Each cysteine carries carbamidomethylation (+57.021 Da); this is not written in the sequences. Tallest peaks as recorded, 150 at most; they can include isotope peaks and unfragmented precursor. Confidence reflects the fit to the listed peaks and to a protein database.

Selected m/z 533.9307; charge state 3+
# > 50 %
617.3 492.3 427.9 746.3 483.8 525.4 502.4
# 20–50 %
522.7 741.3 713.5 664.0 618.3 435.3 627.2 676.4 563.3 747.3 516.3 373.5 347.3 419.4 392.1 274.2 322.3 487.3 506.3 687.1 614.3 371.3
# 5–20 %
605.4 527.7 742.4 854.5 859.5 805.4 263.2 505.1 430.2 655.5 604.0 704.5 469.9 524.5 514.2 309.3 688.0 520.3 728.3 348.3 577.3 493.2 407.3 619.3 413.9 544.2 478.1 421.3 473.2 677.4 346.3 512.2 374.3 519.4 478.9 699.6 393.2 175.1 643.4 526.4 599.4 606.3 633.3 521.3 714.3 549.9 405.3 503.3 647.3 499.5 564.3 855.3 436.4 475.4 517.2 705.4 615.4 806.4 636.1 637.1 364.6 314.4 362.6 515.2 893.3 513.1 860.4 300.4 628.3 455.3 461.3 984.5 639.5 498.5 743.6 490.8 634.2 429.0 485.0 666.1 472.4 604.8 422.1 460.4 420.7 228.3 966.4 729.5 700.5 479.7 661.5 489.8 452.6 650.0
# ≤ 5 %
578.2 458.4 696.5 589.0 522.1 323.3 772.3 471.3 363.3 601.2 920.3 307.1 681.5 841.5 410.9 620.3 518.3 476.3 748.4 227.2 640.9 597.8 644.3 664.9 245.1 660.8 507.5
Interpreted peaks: y1 175.1, y2 274.2, y4 502.4, y5 617.3, y5(2+) 309.3, y6 746.3, y7 859.5, y7(2+) 430.2, y8(2+) 487.3, b4 514.2, b5 627.2, b6 741.3, b6(2+) 371.3, b7 854.5, b7(2+) 427.9, b8(2+) 492.3, b9(2+) 549.9, b10(2+) 614.3, b11(2+) 664.0, b12(2+) 713.5, y4+i 503.3, y5+i 618.3, b5+i 628.3, b6+i 742.4, y6+i 747.3, b7+i 855.3, y7+i 860.4
Peptide matches:
1) DHFNINLEDEVVR - 0.99
PTMs: none
Molecular formula: C69H106N20O24
Calculated monoisotopic mass: 1598.7689 Da
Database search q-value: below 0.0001
Order not shown by the fragments: D1-N4

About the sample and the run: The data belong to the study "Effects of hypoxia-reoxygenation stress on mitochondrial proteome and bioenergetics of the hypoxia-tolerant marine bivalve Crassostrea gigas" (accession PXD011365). The sample is from Magallana gigas. Recorded for this sample: material: gill mitochondria; extract: phosphoprotein-enriched mitochondrial proteins. Protein digestion was performed with trypsin. Expect fragment mass errors of up to 0.5 m/z.